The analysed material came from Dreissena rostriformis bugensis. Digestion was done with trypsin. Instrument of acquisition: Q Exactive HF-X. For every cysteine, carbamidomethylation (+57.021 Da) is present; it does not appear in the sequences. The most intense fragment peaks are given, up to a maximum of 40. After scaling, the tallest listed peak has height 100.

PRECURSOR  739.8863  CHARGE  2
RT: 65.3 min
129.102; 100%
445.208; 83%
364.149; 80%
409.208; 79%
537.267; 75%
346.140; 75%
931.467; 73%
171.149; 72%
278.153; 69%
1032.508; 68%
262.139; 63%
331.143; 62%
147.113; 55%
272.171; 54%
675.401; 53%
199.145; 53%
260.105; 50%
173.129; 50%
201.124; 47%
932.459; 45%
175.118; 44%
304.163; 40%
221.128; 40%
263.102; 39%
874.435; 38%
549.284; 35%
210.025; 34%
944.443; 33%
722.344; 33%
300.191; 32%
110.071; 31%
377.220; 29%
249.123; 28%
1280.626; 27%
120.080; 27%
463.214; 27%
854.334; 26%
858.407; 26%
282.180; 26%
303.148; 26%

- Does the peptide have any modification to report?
  No, none.

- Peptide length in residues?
  It has 13 residues.

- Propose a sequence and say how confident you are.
  VVTFTGPLDNCKK [0.99]

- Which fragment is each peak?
  120.080 = F immonium | 129.102 = y1-H2O | 147.113 = y1 | 171.149 = a2 | 199.145 = b2 | 282.180 = b3-H2O | 300.191 = b3 | 549.284 = y4 | 874.435 = y7 | 931.467 = y8 | 1032.508 = y9 | 1280.626 = y11

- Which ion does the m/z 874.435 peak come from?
  mz=874.435; ion=y7; description=the last 7 residues (PLDNCKK), charge 1+